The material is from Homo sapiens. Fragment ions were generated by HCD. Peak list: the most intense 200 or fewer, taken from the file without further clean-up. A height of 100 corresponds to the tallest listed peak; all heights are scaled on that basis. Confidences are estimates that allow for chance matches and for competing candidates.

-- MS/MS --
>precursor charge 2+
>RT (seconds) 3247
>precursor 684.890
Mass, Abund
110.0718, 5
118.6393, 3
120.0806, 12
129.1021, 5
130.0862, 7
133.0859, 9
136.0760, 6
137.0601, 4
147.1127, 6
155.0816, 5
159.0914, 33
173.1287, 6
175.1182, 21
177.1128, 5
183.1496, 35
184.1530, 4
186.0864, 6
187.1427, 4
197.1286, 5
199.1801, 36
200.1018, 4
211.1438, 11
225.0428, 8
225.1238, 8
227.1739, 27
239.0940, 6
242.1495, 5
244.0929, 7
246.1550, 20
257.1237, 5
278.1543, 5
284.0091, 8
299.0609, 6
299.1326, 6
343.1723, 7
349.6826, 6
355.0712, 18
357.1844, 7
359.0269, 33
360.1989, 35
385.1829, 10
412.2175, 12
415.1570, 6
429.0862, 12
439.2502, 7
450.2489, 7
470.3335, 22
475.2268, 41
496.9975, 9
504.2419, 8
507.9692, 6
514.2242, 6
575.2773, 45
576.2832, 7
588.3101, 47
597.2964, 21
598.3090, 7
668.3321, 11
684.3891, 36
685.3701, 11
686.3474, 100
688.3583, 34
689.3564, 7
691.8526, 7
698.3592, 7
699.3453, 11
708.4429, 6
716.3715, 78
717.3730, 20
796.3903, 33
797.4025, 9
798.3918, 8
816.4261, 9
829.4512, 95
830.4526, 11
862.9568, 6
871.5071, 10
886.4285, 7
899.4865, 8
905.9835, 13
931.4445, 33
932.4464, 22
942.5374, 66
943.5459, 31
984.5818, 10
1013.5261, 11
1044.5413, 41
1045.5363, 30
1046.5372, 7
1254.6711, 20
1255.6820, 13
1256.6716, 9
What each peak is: y1 175.1182, y2 246.1550, y3 360.1989, y4 475.2268, y5 588.3101, y6 716.3715, y7 829.4512, y8 942.5374, b2 186.0864, y3-NH3 343.1723, y6-H2O 698.3592, y6-NH3 699.3453, y6-H2O++ 349.6826, y6 isotope 717.3730, y7 isotope 830.4526, y8 isotope 943.5459
Likeliest peptide: NAQLLLQIDNAR
Posterior probability: 0.90
Alternative assignments: n/a
Mods: none
Molecular formula: C58H101N19O19
Calculated mass: 1367.7521 Da
Intensity explained: 32%
Cleavages seen: 9 of 11
Order not shown by the fragments: N1-A2, Q3-L4